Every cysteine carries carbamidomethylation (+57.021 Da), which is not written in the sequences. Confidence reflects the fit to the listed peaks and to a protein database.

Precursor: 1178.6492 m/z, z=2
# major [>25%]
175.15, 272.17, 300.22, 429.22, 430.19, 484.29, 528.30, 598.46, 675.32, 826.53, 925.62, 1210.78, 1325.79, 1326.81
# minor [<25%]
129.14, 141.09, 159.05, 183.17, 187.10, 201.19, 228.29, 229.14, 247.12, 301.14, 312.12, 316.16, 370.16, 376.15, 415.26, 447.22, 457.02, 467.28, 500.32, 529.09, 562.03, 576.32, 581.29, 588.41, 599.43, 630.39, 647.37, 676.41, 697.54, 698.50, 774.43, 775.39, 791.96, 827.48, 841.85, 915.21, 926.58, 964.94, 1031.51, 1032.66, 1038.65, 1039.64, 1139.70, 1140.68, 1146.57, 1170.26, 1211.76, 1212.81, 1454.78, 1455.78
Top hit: LWEVFVKEDATLVEVNPLVR
Estimated confidence: almost certain, 99%
Alternative assignments: none in contention
PTMs: none | Chemical formula: C110H174N26O31 | Monoisotopic mass: 2355.2838 Da | Observed mass: 2355.284 Da | Order taken from the database: L1-W2, P17-V19
Fragment assignments: 175.15 -> y1, 484.29 -> y4, 598.46 -> y5, 697.54 -> y6, 826.53 -> y7, 925.62 -> y8, 1038.65 -> y9, 1139.70 -> y10, 1210.78 -> y11, 1325.79 -> y12, 1454.78 -> y13, 791.96 -> y14^2, 915.21 -> y16^2, 300.22 -> b2, 429.22 -> b3, 528.30 -> b4, 675.32 -> b5, 774.43 -> b6, 1031.51 -> b8, 1146.57 -> b9, 467.28 -> y4-NH3, 272.17 -> a2, 500.32 -> a4, 647.37 -> a5, 159.05 -> imm W, 430.19 -> b3 M+1, 599.43 -> y5 M+1, 676.41 -> b5 M+1, 926.58 -> y8 M+1, 1039.64 -> y9 M+1, 1211.76 -> y11 M+1, 1326.81 -> y12 M+1, 1455.78 -> y13 M+1

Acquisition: Sample organism: Mycolicibacterium smegmatis. Digestion protease: trypsin. Acquisition instrument: Orbitrap Fusion. Expect fragment mass errors of up to 0.5 m/z.